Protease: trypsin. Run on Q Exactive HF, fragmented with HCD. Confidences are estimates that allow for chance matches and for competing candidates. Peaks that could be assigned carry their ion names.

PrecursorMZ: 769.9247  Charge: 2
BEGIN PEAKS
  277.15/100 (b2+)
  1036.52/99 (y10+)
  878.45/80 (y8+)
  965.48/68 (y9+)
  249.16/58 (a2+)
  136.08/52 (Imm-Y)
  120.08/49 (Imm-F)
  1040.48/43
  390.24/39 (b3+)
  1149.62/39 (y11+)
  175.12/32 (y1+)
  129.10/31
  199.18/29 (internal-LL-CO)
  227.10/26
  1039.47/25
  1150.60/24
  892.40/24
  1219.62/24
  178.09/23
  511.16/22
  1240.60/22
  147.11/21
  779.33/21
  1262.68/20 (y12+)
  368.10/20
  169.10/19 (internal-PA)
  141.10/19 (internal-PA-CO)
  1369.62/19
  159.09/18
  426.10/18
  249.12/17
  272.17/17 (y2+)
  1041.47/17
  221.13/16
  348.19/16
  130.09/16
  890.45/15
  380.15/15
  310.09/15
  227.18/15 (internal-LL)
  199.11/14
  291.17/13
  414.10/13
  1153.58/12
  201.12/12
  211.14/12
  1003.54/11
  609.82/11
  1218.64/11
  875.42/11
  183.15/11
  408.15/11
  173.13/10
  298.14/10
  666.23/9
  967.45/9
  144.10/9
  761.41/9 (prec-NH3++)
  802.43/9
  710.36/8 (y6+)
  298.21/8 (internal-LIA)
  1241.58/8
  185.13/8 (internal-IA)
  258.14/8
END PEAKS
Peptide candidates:
1. YLLIASPAGAYFPR (confident)
Mods: none; Monoisotopic mass: 1537.8293 Da; Precursor error: +3.6 ppm; Intensity explained: 52%; Bonds covered: 8 of 13; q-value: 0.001; Measured neutral mass: 1537.835 Da; Order not shown by the fragments: Y1-L2, P7-A8, G9-F12